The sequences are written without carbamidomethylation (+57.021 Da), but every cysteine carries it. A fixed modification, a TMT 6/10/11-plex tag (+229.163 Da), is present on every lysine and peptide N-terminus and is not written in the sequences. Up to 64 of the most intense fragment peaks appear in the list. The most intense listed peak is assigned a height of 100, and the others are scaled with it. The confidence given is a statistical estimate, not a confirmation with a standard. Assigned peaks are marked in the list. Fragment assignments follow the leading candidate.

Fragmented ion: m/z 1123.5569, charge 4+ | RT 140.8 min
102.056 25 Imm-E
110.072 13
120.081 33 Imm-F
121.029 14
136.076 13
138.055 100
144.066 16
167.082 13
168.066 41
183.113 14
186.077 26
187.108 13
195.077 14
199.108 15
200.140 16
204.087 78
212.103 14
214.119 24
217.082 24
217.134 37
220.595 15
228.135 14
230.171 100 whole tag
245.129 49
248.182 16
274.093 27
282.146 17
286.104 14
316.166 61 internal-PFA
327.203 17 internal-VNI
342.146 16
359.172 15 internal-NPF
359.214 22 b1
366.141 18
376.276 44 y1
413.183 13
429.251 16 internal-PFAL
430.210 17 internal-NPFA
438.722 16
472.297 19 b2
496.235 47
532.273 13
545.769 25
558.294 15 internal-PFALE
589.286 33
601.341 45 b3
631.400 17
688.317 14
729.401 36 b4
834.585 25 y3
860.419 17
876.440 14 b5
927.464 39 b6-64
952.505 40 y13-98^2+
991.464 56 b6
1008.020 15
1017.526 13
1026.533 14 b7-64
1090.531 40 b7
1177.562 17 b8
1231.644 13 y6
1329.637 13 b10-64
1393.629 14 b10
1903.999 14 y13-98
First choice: ELEQM[+15.9949]DVSSEVNIVNPFALEPTTLDNEDS[+79.9663]DTKK
Confidence: about even
Lower-ranked matches: ELEQM[+15.9949]DVSSEVNIVNPFALEPT[+79.9663]TLDNEDSDTKK, less likely; ELEQM[+15.9949]DVSSEVNIVNPFALEPTT[+79.9663]LDNEDSDTKK, less likely

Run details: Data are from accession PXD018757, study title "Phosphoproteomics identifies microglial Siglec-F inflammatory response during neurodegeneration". Sample organism: Mus musculus. The sample: method: TMT labelled, phosphopeptide enrichment, LC-MS/MS. The protease used was trypsin. Fragmentation: HCD.